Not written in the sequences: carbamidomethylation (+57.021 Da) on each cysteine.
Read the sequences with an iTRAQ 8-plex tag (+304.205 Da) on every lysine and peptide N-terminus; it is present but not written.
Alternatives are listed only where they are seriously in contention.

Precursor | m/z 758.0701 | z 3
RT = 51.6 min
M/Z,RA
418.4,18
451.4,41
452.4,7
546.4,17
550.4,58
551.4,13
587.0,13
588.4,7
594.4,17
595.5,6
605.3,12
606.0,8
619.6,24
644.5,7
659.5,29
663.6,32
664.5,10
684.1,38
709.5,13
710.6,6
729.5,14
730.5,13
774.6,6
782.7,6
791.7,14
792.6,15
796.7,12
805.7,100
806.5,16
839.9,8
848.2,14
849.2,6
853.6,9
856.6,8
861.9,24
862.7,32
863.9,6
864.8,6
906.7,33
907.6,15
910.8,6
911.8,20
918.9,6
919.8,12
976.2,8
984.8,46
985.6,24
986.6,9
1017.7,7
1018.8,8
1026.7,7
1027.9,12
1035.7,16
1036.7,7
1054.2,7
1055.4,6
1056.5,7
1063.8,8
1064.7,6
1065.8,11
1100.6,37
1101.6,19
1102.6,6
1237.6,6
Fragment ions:
mz,ion
451.4,y1 +K
550.4,y2 +V
663.6,y3 +I
792.6,y4 +E
906.7,y5 +N
1035.7,y6 +E
587.0,y7^2+ +H
644.5,y8^2+ +D
782.7,y10^2+ +FE
418.4,b1 +L
546.4,b2 +Q
709.5,b3 +Y
856.6,b4 +F
1100.6,b6 +ED
1237.6,b7 +H
619.6,b7^2+
684.1,b8^2+ +E
805.7,b10^2+ +NE
861.9,b11^2+ +I
911.8,b12^2+ +V
774.6,y4-18
1017.7,y6-18
452.4,y1 isotope
551.4,y2 isotope
664.5,y3 isotope
710.6,b3 isotope
907.6,y5 isotope
1036.7,y6 isotope
1101.6,b6 isotope
Candidate: LQYFEDHENEIVK 99%
Mods: only the fixed ones
Chemical formula: C89[13C]14H158N24[15N]2O31
Theoretical neutral mass: 2271.1997 Da
Intensity explained: 60%
Bonds covered: 12 of 12
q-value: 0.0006
From protein: IQ motif containing GTPase activating protein 2 (Iqgap2, A0A8I6AM38)
Location: 744-756
Observed mass: 2271.188 Da
Residues the ladder does not order: none

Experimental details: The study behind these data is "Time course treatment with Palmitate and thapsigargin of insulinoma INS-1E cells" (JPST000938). The sample was prepared from Rattus rattus. Recorded for this sample: material: INS-1E insulinoma cells; strain: INS-1E. Digestion: trypsin. The instrument in this experiment was LTQ Orbitrap Velos; ions were fragmented by CID. Expect fragment mass errors of up to 0.5 m/z.